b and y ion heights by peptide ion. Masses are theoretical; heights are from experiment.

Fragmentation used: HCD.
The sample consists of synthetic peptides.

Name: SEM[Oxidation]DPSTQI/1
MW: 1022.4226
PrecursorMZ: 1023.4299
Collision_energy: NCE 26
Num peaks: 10
260.160 2 y2
364.117 5 b3
479.144 20 b4
545.293 100 y5
576.197 9 b5
660.320 16 y6
663.229 17 b6
764.277 41 b7
807.355 13 y7
892.335 60 b8

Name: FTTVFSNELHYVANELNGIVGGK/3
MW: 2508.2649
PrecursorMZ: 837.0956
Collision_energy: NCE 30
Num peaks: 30
147.113 7 y1
204.134 10 y2
249.123 36 b2
261.156 53 y3
350.171 12 b3
360.224 42 y4
449.239 2 b4
473.308 6 y5
530.330 17 y6
588.788 2 b10++
596.308 2 b5
644.373 26 y7
735.889 16 y14++
757.457 22 y8
792.431 5 y15++
856.952 2 y16++
886.499 10 y9
913.973 9 y17++
957.489 36 y18++
990.479 18 b17++
1000.542 19 y10
1031.024 100 y19++
1071.579 45 y11
1080.558 25 y20++
1131.082 45 y21++
1170.648 23 y12
1181.605 7 y22++
1182.087 9 b22++
1333.711 29 y13
1470.770 13 y14

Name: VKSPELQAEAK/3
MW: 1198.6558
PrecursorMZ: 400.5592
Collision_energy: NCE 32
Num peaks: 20
147.113 41 y1
218.150 100 y2
228.171 26 b2
271.153 9 b5++
315.203 19 b3
327.695 3 b6++
330.190 5 y6++
347.193 20 y3
391.724 1 b7++
412.255 4 b4
418.230 92 y4
443.237 18 y8++
541.298 35 b5
546.288 40 y5
550.801 2 y10++
654.382 5 b6
659.372 23 y6
788.415 7 y7
885.468 8 y8
972.500 3 y9

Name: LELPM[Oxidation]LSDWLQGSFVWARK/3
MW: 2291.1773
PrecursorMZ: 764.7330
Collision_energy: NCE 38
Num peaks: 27
147.113 8 y1
243.134 100 b2
280.669 1 y4++
303.214 6 y2
356.218 5 b3
374.251 13 y3
403.737 1 y6++
453.271 2 b4
475.764 1 y8++
560.330 37 y4
600.306 2 b5
659.399 19 y5
689.375 2 y11++
790.404 2 y13++
806.467 15 y6
846.946 4 y14++
893.499 12 y7
915.449 2 b8
950.521 60 y8
968.991 5 y16++
1078.579 42 y9
1101.529 1 b9
1191.663 16 y10
1377.743 12 y11
1492.770 2 y12
1579.802 4 y13
1692.886 2 y14

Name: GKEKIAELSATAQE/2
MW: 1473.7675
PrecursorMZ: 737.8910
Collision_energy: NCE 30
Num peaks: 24
148.060 20 y1
186.124 20 b2
276.119 100 y2
315.166 11 b3
347.156 30 y3
443.261 15 b4
448.204 20 y4
478.774 5 b9++
514.293 22 b10++
519.241 11 y5
556.345 38 b5
564.817 35 b11++
600.335 37 b12++
606.273 16 y6
627.382 34 b6
664.364 54 b13++
719.357 13 y7
756.425 41 b7
869.509 68 b8
919.437 7 y9
956.541 28 b9
1027.578 42 b10
1128.626 52 b11
1199.663 65 b12

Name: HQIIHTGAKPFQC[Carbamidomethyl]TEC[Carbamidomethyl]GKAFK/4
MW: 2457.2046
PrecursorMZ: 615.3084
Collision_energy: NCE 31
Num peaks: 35
147.113 61 y1
266.125 61 b2
294.181 44 y2
315.180 83 b5++
355.686 11 y6++
365.218 33 y3
365.703 33 b6++
379.209 50 b3
394.214 11 b7++
429.733 28 b8++
492.293 100 b4
493.780 22 b9++
506.926 11 b13+++
540.609 11 b14+++
550.335 22 y5
629.352 28 b5
656.314 11 y17+++
679.870 11 b12++
710.365 72 y6
722.351 11 b19+++
736.837 50 y12++
771.374 17 b20+++
774.389 28 y20+++
800.884 17 y13++
810.409 11 b14++
839.408 39 y7
858.458 22 b8
864.913 44 y15++
874.930 22 b15++
915.437 44 y16++
940.456 44 y8
983.967 28 y17++
1100.486 44 y9
1228.545 11 y10
1472.666 28 y12

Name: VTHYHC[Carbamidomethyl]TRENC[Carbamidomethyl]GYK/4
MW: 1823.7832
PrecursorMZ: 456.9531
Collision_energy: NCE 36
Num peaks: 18
147.113 70 y1
201.123 9 b2
310.176 29 y2
338.182 4 b3
367.198 18 y3
442.189 5 y10+++
514.235 12 y8++
527.228 13 y4
542.230 42 y12+++
575.912 12 y13+++
594.250 44 y9++
641.271 12 y5
662.780 100 y10++
744.311 92 y11++
770.314 12 y6
798.335 10 b6
1027.463 13 y8
1187.493 42 y9

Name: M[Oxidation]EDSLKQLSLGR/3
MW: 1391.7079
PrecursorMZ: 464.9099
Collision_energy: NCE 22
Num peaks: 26
173.116 2 y3++
175.119 3 y1
216.632 6 y4++
232.140 18 y2
273.174 6 y5++
277.085 13 b2
337.203 12 y6++
345.224 26 y3
392.112 9 b3
401.251 15 y7++
424.695 17 b7++
432.257 95 y4
457.793 7 y8++
479.144 5 b4
481.237 14 b8++
501.309 26 y9++
524.753 6 b9++
545.341 45 y5
558.822 100 y10++
581.295 1 b10++
592.228 10 b5
623.344 41 y11++
673.399 20 y6
720.323 13 b6
848.382 12 b7
961.466 3 b8

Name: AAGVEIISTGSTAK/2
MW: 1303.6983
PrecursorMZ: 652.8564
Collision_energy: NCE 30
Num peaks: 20
143.081 16 b2
147.113 3 y1
200.103 54 b3
218.150 6 y2
299.171 28 b4
319.198 7 y3
406.230 8 y4
428.214 28 b5
463.251 18 y5
541.298 15 b6
564.299 22 y6
651.331 75 y7
654.382 4 b7
764.415 95 y8
877.499 59 y9
986.515 17 b11
1006.542 100 y10
1087.563 27 b12
1105.610 5 y11
1162.631 14 y12

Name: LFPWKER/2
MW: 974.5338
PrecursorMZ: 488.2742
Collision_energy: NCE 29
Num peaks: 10
175.119 3 y1
261.160 8 b2
304.162 2 y2
309.672 1 y4++
358.198 100 y5++
431.732 10 y6++
432.257 11 y3
618.336 13 y4
715.389 67 y5
862.457 1 y6

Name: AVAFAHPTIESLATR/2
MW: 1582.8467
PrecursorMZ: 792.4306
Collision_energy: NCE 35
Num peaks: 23
171.113 15 b2
175.119 7 y1
242.150 23 b3
276.167 1 y2
347.204 2 y3
389.218 10 b4
460.255 5 b5
494.277 5 y9++
547.320 10 y5
562.807 8 y10++
597.314 11 b6
598.325 3 y11++
671.859 2 y12++
676.362 4 y6
694.367 1 b7
707.378 4 y13++
789.446 4 y7
890.494 8 y8
987.547 100 y9
1124.606 17 y10
1195.643 9 y11
1342.711 3 y12
1413.749 3 y13

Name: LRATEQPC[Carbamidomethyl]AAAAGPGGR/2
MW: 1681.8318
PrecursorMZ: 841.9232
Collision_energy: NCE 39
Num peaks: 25
175.119 31 y1
232.140 5 y2
270.192 15 b2
386.215 13 y4
442.277 6 b4
443.236 16 y5
514.273 18 y6
571.320 26 b5
585.310 15 y7
656.347 9 y8
699.378 24 b6
727.385 9 y9
785.381 9 y16++
796.431 11 b7
887.415 14 y10
984.468 100 y11
1027.499 8 b9
1098.536 8 b10
1112.527 30 y12
1169.573 11 b11
1240.610 10 b12
1241.569 19 y13
1297.632 22 b13
1342.617 13 y14
1413.654 27 y15

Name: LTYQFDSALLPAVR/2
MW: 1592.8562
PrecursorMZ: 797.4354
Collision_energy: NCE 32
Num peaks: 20
175.119 15 y1
215.139 17 b2
274.187 3 y2
345.224 4 y3
378.202 3 b3
442.277 100 y4
506.261 8 b4
555.361 34 y5
653.329 2 b5
668.445 32 y6
739.482 24 y7
768.356 2 b6
826.515 55 y8
926.425 2 b8
941.541 70 y9
1039.510 2 b9
1088.610 93 y10
1216.668 25 y11
1379.732 11 y12
1480.779 2 y13

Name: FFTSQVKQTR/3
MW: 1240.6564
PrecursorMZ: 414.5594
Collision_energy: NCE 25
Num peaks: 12
175.119 9 y1
276.167 2 y2
295.144 6 b2
380.227 2 y6++
404.225 5 y3
423.743 15 y7++
474.267 100 y8++
532.320 10 y4
547.801 47 y9++
631.389 6 y5
759.447 4 y6
846.479 3 y7